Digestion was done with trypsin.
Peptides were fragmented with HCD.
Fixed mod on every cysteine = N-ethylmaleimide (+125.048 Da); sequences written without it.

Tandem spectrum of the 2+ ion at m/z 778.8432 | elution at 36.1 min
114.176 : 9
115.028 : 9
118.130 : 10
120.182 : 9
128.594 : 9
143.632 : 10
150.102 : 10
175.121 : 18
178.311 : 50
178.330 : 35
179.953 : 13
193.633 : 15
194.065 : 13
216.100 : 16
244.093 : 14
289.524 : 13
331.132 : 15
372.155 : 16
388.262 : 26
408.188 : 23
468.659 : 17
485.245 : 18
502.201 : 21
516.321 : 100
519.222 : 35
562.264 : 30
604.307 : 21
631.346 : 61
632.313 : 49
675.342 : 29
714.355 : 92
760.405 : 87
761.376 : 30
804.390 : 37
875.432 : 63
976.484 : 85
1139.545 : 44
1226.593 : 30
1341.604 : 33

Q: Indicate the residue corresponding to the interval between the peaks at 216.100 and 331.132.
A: That is a gap of 115.032, so it matches aspartate (D) (residue mass 115.027).

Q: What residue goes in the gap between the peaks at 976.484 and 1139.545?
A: The distance between the peaks is 163.061, which fits the residue mass of tyrosine (Y), 163.063.

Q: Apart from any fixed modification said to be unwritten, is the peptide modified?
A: No.

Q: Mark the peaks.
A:
175.121	y1
562.264	y5
675.342	y6
804.390	y7
875.432	y8
976.484	y9
1139.545	y10
1341.604	y12
216.100	b2
331.132	b3

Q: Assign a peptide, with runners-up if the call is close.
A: TNDSYTAELESNGR
Match probability: 99%
Not ruled out: -